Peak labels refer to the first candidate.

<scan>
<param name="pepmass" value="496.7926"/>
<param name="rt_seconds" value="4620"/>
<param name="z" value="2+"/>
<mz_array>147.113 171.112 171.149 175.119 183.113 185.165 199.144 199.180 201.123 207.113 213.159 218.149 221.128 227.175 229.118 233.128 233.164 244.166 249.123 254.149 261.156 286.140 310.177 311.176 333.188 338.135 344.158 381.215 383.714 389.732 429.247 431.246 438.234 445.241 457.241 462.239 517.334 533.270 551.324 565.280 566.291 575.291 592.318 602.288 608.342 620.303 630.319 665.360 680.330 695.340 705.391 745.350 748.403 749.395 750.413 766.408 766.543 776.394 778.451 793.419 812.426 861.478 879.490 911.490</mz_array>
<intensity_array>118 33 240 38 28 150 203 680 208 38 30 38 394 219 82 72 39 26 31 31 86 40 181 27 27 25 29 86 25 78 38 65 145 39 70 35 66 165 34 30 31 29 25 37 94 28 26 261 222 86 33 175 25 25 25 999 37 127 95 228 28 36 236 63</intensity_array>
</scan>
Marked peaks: 147.113: y1 +K, 310.177: y2 +Y, 381.215: y3 +A, 438.234: y4 +G, 608.342: y6 +LG, 665.360: y7 +G, 333.188: y7^2, 766.408: y8 +T, 383.714: y8^2, 879.490: y9 +L, 227.175: b2 +IL, 748.403: y8-H2O, 749.395: y8-NH3, 861.478: y9-H2O, 431.246: y9-H2O^2, 199.180: a2, 171.112: int GL
Top candidate: ILTGLGGAYK
Probability correct: 98%
PTMs: none
Explained intensity: 47%
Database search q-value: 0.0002
From protein: Thiol-disulfide oxidoreductase (B9G79_08095, A0A1Z3N7V4)
Protein positions: 80-89
Observed mass: 991.571 Da

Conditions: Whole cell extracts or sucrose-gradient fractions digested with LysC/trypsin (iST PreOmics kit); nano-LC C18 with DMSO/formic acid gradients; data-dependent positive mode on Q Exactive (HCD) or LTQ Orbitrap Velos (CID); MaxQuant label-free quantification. Sample conditions: organism: Bdellovibrio bacteriovorus; material: cells; extract: whole cell extract; method: Q Exactive, HCD, 120 min gradient. For digestion, trypsin was used. Fragmented by HCD.